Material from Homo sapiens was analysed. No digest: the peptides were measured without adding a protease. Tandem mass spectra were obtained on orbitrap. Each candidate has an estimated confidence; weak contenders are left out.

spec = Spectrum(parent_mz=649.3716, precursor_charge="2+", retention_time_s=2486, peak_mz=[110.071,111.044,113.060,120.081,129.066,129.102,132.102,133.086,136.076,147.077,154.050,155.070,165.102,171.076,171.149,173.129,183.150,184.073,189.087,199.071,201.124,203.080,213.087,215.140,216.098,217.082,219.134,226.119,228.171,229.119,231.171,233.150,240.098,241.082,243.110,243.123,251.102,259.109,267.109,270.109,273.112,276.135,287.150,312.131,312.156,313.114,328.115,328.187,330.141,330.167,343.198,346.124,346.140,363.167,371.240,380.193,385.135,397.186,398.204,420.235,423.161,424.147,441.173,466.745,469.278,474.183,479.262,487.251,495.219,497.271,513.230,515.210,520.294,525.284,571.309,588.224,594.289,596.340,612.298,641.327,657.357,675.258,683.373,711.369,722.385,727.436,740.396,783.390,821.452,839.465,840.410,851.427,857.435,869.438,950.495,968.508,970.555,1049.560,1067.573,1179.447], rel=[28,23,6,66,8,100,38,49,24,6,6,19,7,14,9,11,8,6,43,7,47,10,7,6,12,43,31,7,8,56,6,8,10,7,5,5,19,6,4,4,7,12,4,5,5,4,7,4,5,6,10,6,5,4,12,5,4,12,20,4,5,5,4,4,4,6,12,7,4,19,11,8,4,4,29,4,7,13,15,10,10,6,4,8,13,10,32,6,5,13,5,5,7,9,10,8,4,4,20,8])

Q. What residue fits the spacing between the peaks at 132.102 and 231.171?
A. A residue mass of 99.068, that of valine (V), matches the observed gap of 99.069.

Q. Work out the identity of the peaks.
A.
ion	m/z
y1	132.102
a2	201.124
b2	229.119
y2	231.171
b3	328.187
b10-H2O^2+	525.284
b5	571.309
y7	727.436
b7	783.390
b8	840.410
b9-H2O	950.495
b9	968.508
y9	970.555
b10-H2O	1049.560
b10	1067.573

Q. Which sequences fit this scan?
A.
1. VEVKDPDGKVVL (confidence 99%)